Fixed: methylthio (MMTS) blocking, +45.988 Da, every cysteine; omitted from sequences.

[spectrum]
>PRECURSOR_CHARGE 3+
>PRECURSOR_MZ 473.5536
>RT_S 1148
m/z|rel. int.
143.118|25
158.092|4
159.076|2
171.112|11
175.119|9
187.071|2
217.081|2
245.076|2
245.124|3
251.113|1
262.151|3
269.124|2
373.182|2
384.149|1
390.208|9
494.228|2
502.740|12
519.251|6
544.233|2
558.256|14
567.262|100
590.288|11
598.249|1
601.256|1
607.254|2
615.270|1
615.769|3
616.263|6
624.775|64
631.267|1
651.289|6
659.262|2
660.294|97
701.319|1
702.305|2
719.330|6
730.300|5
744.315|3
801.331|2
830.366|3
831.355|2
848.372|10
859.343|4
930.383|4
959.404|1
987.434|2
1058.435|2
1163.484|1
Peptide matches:
- VADEREEAEQSR, probability 99%
Matched intensity: 92%
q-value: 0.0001
Neutral mass: 1417.639 Da
Labelled peaks: 175.12 is y1, 262.15 is y2, 390.21 is y3, 519.25 is y4, 590.29 is y5, 719.33 is y6, 848.37 is y7, 502.74 is y8^2, 567.26 is y9^2, 624.78 is y10^2, 660.29 is y11^2, 171.11 is b2, 158.09 is y1-NH3, 245.12 is y2-NH3, 373.18 is y3-NH3, 701.32 is y6-H2O, 702.31 is y6-NH3, 830.37 is y7-H2O, 494.23 is y8-NH3^2, 558.26 is y9-H2O^2, 615.77 is y10-H2O^2, 616.26 is y10-NH3^2, 651.29 is y11-H2O^2, 143.12 is a2, 159.08 is int AD-CO, 187.07 is int AD, 217.08 is int DE-CO, 245.08 is int DE, 544.23 is int EREE

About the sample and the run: Species of origin: Marchantia polymorpha. Peptides were generated by digestion with trypsin. Tandem mass spectra were obtained on Orbitrap Exploris 480 by means of HCD fragmentation.